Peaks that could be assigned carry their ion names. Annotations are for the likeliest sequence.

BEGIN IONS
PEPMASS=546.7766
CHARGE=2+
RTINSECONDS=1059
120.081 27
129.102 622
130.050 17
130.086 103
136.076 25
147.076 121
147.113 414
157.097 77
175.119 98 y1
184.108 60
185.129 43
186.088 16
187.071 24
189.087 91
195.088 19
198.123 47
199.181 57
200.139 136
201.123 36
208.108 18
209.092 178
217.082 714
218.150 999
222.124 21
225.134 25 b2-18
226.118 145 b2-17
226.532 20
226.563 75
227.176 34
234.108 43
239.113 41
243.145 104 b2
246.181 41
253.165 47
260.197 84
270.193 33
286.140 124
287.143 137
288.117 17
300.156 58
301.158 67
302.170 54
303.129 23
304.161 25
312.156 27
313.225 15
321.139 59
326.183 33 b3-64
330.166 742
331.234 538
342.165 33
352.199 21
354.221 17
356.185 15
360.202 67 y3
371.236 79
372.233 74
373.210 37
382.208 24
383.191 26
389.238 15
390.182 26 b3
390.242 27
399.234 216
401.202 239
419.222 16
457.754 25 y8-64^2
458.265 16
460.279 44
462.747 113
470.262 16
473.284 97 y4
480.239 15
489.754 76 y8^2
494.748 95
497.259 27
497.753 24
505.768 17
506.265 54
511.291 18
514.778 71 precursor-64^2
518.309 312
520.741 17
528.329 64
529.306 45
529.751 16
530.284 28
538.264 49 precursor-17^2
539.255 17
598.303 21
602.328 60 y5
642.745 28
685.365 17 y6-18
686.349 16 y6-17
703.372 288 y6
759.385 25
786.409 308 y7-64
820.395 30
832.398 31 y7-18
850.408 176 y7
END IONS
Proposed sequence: NKM[Oxidation]TEIGQR - 90%
PTMs: oxidation on M3; Molecular formula: C43H77N15O16S; Precursor mass error: -0.6 ppm; Share of listed intensity explained: 18%; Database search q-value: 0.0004; Source protein: ABC-type Fe3+-hydroxamate transport system, periplasmic component (Ferpe_0795, H9UBL8); Location: 159-167; Organism: Fervidobacterium pennivorans; Precursor neutral mass: 1091.539 Da; Order not fixed by the main ion series: G7-Q8

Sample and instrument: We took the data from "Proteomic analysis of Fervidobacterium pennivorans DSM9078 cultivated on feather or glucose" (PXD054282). Sample from Fervidobacterium pennivorans DSM 9078. Enzyme: trypsin. The mass spectrometer used for acquisition was Orbitrap Exploris 480.